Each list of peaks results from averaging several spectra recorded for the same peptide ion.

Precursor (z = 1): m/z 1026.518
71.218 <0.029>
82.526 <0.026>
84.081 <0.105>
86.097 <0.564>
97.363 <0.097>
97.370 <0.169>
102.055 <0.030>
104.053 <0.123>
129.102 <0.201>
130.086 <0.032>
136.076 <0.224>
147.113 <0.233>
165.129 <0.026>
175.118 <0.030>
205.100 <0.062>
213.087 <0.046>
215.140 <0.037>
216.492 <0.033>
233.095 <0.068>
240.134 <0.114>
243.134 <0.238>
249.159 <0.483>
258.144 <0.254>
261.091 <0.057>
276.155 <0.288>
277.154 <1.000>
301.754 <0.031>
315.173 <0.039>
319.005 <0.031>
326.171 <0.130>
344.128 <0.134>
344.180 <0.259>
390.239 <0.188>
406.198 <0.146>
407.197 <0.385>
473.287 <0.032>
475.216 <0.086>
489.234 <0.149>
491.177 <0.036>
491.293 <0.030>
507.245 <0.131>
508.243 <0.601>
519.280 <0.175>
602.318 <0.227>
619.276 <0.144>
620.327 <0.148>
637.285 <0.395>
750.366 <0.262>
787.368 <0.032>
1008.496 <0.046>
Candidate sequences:
1. LYIETMEK (prob. 99%)
Calculated mass: 1025.5103 Da; Share of listed intensity explained: 88%; Protein: Modulator of FtsH protease HflK (hflK, P0ABC7); Protein positions: 326-333; Organism: Escherichia coli; Order not fixed by the main ion series: L1-Y2
Fragment matches: 84.08 is Imm-K-NH3; 86.10 is Imm-L/I; 102.06 is Imm-E; 104.05 is Imm-M; 129.10 is y1-H2O; 136.08 is Imm-Y; 147.11 is y1; 205.10 is int(TM-CO); 215.14 is int(IE-CO); 233.10 is int(TM); 243.13 is int(IE); 249.16 is a2; 258.14 is y2-H2O; 261.09 is int(ME); 276.16 is y2; 277.15 is b2; 326.17 is int(IET-H2O); 344.18 is int(IET); 390.24 is b3; 406.20 is int(YIE); 407.20 is y3; 475.22 is int(IETM); 491.18 is int(ETME); 491.29 is a4; 507.25 is int(YIET); 508.24 is y4; 519.28 is b4; 602.32 is b5-H2O; 619.28 is y5-H2O; 620.33 is b5; 637.29 is y5; 750.37 is y6; 1008.50 is p-H2O

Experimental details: Organism(s): Escherichia coli. Fragmentation by HCD.